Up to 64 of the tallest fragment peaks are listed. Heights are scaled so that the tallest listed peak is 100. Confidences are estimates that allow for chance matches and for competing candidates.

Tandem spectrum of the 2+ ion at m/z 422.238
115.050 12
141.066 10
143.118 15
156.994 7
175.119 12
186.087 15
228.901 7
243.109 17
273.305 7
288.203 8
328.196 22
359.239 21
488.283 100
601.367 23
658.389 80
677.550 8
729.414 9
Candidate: GGAGIEALR
Reliability: 99%
Modified residues: none; Calculated monoisotopic mass: 842.4610 Da; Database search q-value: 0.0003; Protein: Small ribosomal subunit protein uS3 (rpsC, A0A4P9C8C9); Location: 80-88; Observed mass: 842.461 Da; Order taken from the database: none
Peak annotations:
115.050 12 b2
141.066 10 unknown
143.118 15 unknown
156.994 7 unknown
175.119 12 y1
186.087 15 b3
228.901 7 unknown
243.109 17 b4
273.305 7 unknown
288.203 8 y2
328.196 22 unknown
359.239 21 y3
488.283 100 y4
601.367 23 y5
658.389 80 y6
677.550 8 unknown
729.414 9 unknown

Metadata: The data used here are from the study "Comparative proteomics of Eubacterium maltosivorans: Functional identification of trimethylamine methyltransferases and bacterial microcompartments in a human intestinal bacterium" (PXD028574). Sample source (organism): Eubacterium maltosivorans. Conditions of this sample: material: cells; medium: basal medium with 2.5 g/L peptone and 2.5 g/L yeast extract; treatment: carnitine; dose: 20 mM; time: late exponential phase. The proteins had been digested by trypsin. Data were collected with HCD fragmentation on Orbitrap Exploris 480.